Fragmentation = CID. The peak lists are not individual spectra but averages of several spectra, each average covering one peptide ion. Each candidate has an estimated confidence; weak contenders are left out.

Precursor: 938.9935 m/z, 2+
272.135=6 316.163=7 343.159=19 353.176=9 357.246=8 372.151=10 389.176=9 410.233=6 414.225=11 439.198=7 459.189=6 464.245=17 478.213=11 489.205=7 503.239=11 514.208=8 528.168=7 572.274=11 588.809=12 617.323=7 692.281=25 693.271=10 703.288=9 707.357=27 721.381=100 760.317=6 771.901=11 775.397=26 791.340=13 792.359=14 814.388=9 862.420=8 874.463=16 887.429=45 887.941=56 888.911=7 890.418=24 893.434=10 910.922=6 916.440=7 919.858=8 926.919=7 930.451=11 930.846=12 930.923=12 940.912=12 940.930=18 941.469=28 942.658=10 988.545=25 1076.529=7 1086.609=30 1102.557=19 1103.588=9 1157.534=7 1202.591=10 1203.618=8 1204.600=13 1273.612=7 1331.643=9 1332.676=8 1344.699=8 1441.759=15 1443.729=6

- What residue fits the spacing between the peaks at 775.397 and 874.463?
  The observed gap, 99.066, agrees with the residue mass of valine (V), 99.068.

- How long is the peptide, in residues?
  The peptide is 19 residues long.

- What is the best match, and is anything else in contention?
  1. KMETSDVVLVTGATGGVGR (secure)

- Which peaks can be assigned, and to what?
  372.151 b3-NH3
389.176 b3
617.323 y7
692.281 b6
775.397 y9
791.340 b7
814.388 b17-H2O++
862.420 a8
874.463 y10
890.418 b8
930.451 parent-NH3++
1086.609 y12
1102.557 b10
1203.618 b11
1331.643 b13

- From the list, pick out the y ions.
  y7, y9, y10 and y12.

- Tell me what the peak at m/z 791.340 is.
  It is b7 at m/z 791.340: the first 7 residues (KMETSDV), charge 1+.